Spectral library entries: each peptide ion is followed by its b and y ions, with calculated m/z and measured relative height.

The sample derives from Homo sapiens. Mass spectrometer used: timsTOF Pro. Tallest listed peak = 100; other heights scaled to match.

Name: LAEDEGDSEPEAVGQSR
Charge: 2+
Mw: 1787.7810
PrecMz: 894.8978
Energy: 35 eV
peaks:
  447.23: 100  # y4
  730.29: 65  # b7
  1342.56: 62  # b13
  429.20: 62  # b4
  546.30: 62  # y5
  615.26: 59  # b6
  817.32: 53  # b8
  558.24: 50  # b5
  617.34: 39  # y6
  843.43: 37  # y8
  946.36: 35  # b9
  1231.55: 33  # y12
  972.47: 14  # y9
  1043.42: 11  # b10
  1059.51: 11  # y10

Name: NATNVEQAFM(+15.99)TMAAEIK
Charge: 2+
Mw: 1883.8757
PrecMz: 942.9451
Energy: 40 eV
peaks:
  531.31: 100  # y5
  910.44: 80  # y8
  662.35: 78  # y6
  389.24: 64  # y3
  757.35: 62  # b7
  287.14: 57  # b3
  1256.60: 55  # y11
  460.28: 53  # y4
  1057.51: 52  # y9
  828.38: 51  # b8
  401.18: 49  # b4
  1122.49: 47  # b10
  763.40: 44  # y7
  1223.54: 34  # b11
  1128.54: 26  # y10
  1385.64: 23  # y12
  500.25: 6  # b5

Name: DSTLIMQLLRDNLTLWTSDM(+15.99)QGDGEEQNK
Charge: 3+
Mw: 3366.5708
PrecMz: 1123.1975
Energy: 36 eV
peaks:
  757.41: 100  # b13^2+
  957.51: 76  # b16^2+
  877.37: 73  # y15^2+
  704.32: 66  # y6
  864.47: 65  # b15^2+
  927.89: 64  # y16^2+
  1425.67: 63  # b25^2+
  902.47: 56  # b8
  1353.52: 15  # y12
  518.26: 7  # y4

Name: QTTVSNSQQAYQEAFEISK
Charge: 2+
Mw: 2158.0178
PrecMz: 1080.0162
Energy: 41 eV
peaks:
  476.27: 100  # y4
  430.23: 90  # b4
  347.23: 78  # y3
  623.34: 56  # y5
  234.14: 52  # y2
  1114.54: 52  # y9
  823.42: 50  # y7
  846.40: 47  # b8
  718.34: 45  # b7
  951.48: 42  # y8
  1185.58: 34  # y10
  230.11: 32  # b2
  1536.69: 30  # b14
  331.16: 29  # b3
  517.26: 26  # b5
  1045.49: 24  # b10
  694.38: 23  # y6
  1313.64: 21  # y11
  631.30: 20  # b6
  1208.55: 18  # b11
  974.45: 18  # b9
  1336.61: 12  # b12
  1642.77: 12  # y14
  1441.70: 11  # y12
  1683.76: 9  # b15
  1465.66: 9  # b13
  1528.73: 6  # y13

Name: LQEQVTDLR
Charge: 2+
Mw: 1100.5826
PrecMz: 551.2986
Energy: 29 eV
peaks:
  860.45: 100  # y7
  731.40: 100  # y6
  504.28: 95  # y4
  242.15: 56  # b2
  598.32: 54  # b5
  403.23: 54  # y3
  288.20: 50  # y2
  988.51: 49  # y8
  814.39: 36  # b7
  699.37: 30  # b6
  371.19: 24  # b3
  603.35: 21  # y5
  499.25: 13  # b4

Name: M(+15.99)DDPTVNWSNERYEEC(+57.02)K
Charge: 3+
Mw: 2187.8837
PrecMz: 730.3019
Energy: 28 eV
peaks:
  263.07: 100  # b2
  307.14: 56  # y2
  700.80: 55  # y10^2+
  1021.90: 51  # b16^2+
  963.92: 41  # y15^2+
  607.76: 37  # y9^2+
  576.20: 31  # b5
  728.29: 31  # y5
  757.82: 31  # y11^2+
  906.40: 30  # y14^2+
  731.31: 29  # b12^2+
  1214.51: 28  # y9
  378.10: 25  # b3
  789.31: 21  # b7
  807.35: 19  # y12^2+
  1127.48: 18  # y8
  1021.43: 12  # y16^2+